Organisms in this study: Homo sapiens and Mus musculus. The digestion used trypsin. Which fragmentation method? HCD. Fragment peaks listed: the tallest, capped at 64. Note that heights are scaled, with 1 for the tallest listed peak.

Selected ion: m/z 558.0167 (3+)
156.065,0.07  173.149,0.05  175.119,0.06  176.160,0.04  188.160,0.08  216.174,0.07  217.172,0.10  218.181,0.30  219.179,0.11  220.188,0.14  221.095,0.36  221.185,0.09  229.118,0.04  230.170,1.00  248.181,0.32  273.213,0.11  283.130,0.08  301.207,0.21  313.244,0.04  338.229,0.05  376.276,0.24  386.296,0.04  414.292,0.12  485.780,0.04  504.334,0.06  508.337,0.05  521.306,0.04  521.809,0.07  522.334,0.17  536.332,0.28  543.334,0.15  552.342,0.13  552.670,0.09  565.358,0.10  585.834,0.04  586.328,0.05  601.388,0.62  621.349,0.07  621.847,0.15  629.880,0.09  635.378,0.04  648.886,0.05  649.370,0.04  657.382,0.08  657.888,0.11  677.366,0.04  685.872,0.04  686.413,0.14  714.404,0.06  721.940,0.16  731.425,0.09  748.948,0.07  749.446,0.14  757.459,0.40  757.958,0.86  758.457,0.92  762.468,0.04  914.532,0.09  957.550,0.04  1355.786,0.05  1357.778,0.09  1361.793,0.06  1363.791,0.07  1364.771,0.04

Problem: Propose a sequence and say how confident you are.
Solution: (tmt)-ALENGK(tmt)PQK(tmt) - 99%

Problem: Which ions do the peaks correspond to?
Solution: 230.170 cleaved tag, 273.213 a1+, 301.207 b1+, 376.276 y1+, 386.296 a2+, 414.292 b2+, 504.334 y2+, 508.337 y5++, 536.332 b6++, 543.334 b3+, 552.342 p-NH3+++, 565.358 y6++, 601.388 y3+, 629.880 y7++, 648.886 b8++, 657.382 b4+, 714.404 b5+